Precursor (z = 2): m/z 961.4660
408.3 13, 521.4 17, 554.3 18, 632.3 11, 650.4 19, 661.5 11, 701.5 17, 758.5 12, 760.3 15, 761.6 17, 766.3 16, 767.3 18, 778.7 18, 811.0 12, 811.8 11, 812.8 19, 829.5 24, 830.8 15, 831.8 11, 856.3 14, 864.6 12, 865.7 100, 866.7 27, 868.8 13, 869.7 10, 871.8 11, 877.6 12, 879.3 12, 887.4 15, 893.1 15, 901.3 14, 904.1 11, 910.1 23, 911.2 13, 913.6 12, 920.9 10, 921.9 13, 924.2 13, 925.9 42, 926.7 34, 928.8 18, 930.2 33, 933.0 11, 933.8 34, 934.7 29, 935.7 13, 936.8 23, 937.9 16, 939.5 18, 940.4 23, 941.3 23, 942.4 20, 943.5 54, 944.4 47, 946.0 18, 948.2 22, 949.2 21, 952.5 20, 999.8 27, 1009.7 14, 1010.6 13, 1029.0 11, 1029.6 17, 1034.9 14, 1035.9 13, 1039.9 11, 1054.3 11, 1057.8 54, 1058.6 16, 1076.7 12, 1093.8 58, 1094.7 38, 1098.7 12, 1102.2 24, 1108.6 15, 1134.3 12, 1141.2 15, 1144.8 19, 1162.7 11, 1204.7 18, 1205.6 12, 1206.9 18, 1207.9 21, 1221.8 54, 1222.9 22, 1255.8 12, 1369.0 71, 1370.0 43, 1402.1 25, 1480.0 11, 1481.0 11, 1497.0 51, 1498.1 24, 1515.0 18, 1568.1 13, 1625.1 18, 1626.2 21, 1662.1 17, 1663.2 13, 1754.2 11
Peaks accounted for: y4 (521.4) | y5 +E (650.4) | y6 +Q (778.7) | y7 +S (865.7) | y9 +EV (1093.8) | y10 +Q (1221.8) | y11 +F (1369.0) | y12 +Q (1497.0) | y13 +A (1568.1) | y14 +G (1625.1) | y15++ +E (877.6) | b7 (701.5) | b8 +Q (829.5) | b10 +EV (1057.8) | b11 +S (1144.8) | b14 +QEL (1515.0) | b15 +F (1662.1) | y6-NH3 (761.6) | y9-NH3 (1076.7) | precursor-H2O++ (952.5) | y7 13C (866.7) | b10 13C (1058.6) | y9 13C (1094.7) | y10 13C (1222.9) | y11 13C (1370.0) | y12 13C (1498.1) | y14 13C (1626.2) | b15 13C (1663.2)
Likeliest peptide: APEGAQFQEVSQELFNK
ID confidence: secure
Not ruled out: none close
Calculated monoisotopic mass: 1920.9218 Da
Error: -2.2 ppm
Explained intensity: 40%
Cleavages seen: 13 of 16
Protein: MSP domain-containing protein (SELMODRAFT_271653, D8SK45)
Protein positions: 94-110
Precursor neutral mass: 1920.917 Da

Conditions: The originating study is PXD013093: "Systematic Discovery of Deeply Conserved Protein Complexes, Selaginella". Sample species: Selaginella moellendorffii. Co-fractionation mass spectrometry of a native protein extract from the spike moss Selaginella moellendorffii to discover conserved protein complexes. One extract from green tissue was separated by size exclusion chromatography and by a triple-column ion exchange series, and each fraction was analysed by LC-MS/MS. Sample details: run type: fraction series; material: green tissue; extract: native protein extract, size exclusion chromatography; fraction: SEC fraction 12. Proteolysis was carried out with trypsin. Measured on Orbitrap Fusion Lumos. Fragment masses are of low resolution, good to about 0.5 m/z.